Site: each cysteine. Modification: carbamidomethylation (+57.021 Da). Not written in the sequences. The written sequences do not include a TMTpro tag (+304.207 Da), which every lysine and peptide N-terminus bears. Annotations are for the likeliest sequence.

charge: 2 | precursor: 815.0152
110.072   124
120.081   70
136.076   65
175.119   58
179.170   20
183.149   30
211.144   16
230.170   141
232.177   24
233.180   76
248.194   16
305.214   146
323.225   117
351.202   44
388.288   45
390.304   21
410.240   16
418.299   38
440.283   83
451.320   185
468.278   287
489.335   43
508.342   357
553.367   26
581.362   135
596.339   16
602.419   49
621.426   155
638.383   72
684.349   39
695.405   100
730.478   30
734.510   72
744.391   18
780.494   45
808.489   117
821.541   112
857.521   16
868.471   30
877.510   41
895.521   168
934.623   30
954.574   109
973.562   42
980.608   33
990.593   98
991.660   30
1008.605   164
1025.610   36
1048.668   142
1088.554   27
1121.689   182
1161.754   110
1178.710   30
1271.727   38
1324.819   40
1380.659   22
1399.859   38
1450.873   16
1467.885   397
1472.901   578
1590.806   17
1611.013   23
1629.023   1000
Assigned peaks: {"1629.023": "precursor", "508.342": "y2", "468.278": "b1", "451.320": "y1", "1121.689": "b8", "895.521": "b6", "1008.605": "b7", "621.426": "y3", "305.214": "whole tag", "1048.668": "y8", "581.362": "b2", "808.489": "b5", "821.541": "y5", "1161.754": "y9", "695.405": "b4", "990.593": "b7-18", "440.283": "a1", "638.383": "b3", "734.510": "y4", "136.076": "imm. Y", "780.494": "a5", "877.510": "b6-18", "980.608": "a7", "1178.710": "b9", "934.623": "y6", "553.367": "a2"}
Interpretation: YLGGLSLIGK
Match probability: 99%
Modified residues: only the fixed ones
Chemical formula: C64[13C]14H131N13[15N]4O19
Calculated mass: 1628.0158 Da
Explained intensity: 61%
Cleavages seen: 9 of 9
Taxon: Python bivittatus
Observed mass: 1628.016 Da
Order not shown by the fragments: none

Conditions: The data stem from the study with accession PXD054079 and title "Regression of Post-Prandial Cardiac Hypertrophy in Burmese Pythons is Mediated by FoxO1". Origin (species): Python bivittatus. Ventricle lysed in SDS buffer, reduced/alkylated, SP3 digestion with Lys-C/trypsin, TMTpro 16-plex labelling, high-pH reversed-phase fractionation into 12 fractions, nano C18 LC on Q Exactive HF-X, HCD MS2 data-dependent top-15. Experimental condition: material: heart ventricle tissue; mixed: pooled feeding timepoints (TMT multiplex). For digestion, trypsin was used. The peptides were measured on Q Exactive HF-X. Fragment peaks have been charge-reduced to 1+ wherever their charge could be determined.